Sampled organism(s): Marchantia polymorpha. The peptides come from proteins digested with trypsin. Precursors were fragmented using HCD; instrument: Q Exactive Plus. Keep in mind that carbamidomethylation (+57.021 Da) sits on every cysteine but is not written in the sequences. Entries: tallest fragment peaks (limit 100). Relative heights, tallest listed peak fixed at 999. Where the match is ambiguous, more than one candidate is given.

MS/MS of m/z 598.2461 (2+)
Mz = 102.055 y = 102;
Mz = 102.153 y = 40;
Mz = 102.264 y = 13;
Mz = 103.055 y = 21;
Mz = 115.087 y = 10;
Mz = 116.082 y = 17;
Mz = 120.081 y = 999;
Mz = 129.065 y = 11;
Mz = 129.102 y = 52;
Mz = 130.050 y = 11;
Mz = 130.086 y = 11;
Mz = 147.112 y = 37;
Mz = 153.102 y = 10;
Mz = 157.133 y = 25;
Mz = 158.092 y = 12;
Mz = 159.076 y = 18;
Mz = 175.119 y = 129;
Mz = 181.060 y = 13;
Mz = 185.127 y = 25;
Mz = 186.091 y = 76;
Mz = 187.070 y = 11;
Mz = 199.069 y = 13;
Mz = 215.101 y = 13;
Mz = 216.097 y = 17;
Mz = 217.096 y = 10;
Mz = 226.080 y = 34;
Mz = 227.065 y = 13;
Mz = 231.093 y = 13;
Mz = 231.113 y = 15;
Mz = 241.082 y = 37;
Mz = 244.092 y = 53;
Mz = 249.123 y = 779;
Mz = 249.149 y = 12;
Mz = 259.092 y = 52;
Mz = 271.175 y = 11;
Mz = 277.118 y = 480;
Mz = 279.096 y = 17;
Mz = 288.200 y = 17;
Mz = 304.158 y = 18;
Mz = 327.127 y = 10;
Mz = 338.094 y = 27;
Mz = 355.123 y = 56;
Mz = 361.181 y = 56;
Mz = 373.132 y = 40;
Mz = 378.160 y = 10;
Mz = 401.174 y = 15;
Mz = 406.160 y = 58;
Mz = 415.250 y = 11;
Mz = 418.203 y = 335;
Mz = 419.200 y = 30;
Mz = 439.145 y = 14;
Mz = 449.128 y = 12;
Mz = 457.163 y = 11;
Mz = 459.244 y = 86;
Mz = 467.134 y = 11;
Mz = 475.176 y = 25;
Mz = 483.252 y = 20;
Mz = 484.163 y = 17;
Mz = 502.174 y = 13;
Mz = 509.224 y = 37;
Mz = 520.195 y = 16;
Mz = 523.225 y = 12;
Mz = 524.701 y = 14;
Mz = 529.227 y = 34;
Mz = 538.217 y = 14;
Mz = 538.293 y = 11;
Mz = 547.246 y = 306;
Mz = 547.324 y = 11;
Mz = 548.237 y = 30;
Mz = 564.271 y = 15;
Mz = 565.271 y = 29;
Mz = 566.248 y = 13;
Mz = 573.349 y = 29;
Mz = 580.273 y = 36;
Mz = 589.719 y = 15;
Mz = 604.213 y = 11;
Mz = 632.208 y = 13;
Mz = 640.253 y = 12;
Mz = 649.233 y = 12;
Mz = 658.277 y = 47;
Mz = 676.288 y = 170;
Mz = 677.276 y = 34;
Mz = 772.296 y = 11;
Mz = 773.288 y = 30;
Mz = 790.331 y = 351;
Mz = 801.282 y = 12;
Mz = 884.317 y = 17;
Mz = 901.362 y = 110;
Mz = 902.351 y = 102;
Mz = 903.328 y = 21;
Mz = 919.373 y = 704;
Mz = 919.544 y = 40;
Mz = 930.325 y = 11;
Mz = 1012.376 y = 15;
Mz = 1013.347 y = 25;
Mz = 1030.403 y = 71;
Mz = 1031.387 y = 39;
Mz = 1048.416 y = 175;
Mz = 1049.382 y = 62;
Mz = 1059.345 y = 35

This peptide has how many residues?
Length: 10 residues.

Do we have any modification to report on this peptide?
Negative.

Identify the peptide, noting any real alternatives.
FEENEEGGER
How sure: 99%

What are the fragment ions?
175.12 is y1, 304.16 is y2, 361.18 is y3, 418.20 is y4, 547.25 is y5, 676.29 is y6, 790.33 is y7, 919.37 is y8, 1048.42 is y9, 277.12 is b2, 406.16 is b3, 158.09 is y1-NH3, 401.17 is y4-NH3, 658.28 is y6-H2O, 901.36 is y8-H2O, 902.35 is y8-NH3, 1030.40 is y9-H2O, 1031.39 is y9-NH3, 249.12 is a2, 159.08 is internal EG-CO, 187.07 is internal EG, 216.10 is internal EN-CO, 226.08 is internal EN-H2O, 241.08 is internal EE-H2O, 244.09 is internal EN, 259.09 is internal EE, 355.12 is internal EEN-H2O, 373.13 is internal EEN, 502.17 is internal EENE, 102.06 is immonium E, 120.08 is immonium F